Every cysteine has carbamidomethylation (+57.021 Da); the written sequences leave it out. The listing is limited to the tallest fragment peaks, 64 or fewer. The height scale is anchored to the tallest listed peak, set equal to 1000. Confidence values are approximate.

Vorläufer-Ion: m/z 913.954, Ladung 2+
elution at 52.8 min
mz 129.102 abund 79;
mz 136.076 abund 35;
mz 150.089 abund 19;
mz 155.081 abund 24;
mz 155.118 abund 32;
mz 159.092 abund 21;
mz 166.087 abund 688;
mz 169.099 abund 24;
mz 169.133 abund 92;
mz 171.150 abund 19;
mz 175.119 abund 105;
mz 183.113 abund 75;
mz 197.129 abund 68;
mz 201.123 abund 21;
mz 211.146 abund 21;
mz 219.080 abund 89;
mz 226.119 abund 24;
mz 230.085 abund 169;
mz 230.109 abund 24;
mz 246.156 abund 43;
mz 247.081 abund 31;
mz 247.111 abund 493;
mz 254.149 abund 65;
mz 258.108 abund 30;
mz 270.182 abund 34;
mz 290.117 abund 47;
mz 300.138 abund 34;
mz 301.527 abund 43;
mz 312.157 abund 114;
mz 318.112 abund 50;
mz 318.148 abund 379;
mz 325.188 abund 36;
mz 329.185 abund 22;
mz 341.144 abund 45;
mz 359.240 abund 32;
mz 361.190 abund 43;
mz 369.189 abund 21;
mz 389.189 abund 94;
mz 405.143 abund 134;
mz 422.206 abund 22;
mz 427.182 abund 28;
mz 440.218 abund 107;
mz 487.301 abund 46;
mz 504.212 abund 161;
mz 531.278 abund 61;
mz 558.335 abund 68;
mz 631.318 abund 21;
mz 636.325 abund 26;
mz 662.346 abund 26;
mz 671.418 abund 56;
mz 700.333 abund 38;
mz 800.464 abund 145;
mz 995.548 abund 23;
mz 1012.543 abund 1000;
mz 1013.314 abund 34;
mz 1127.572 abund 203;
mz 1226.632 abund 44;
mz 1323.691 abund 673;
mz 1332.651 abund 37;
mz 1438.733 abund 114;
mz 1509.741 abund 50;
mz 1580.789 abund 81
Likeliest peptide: VM[Oxidation]AADPVDPDELAQLAR
Estimated probability: 0.99
Also possible: nothing close
PTMs: oxidation on M2; Molecular formula: C77H127N21O28S; Calculated mass: 1825.8880 Da; Matched intensity: 73%; Bond coverage: 14 of 16; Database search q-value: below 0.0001; Source protein: Chorismate synthase (aroC, A0ABY6I2N3); Location: 90-106; Order not shown by the fragments: V1-M2, P9-D10
Interpreted peaks: 169.133: int. PV-CO; 175.119: y1; 183.113: b2-CH4SO; 197.129: int. PV; 219.080: int. M[Oxidation]A; 246.156: y2; 247.111: b2; 254.149: b3-CH4SO; 258.108: int. AAD; 290.117: int. M[Oxidation]AA; 300.138: b3-H2O; 312.157: int. DPV; 318.148: b3; 325.188: b4-CH4SO; 359.240: y3; 361.190: a4; 389.189: b4; 405.143: int. M[Oxidation]AAD; 427.182: int. DPVD; 487.301: y4; 504.212: b5; 558.335: y5; 662.346: y12++; 671.418: y6; 700.333: b7; 800.464: y7; 1012.543: y9; 1127.572: y10; 1226.632: y11; 1323.691: y12; 1438.733: y13; 1509.741: y14; 1580.789: y15

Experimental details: The sample was obtained from Streptomyces peucetius subsp. caesius. Proteolysis: trypsin. Setup: Q Exactive HF, HCD.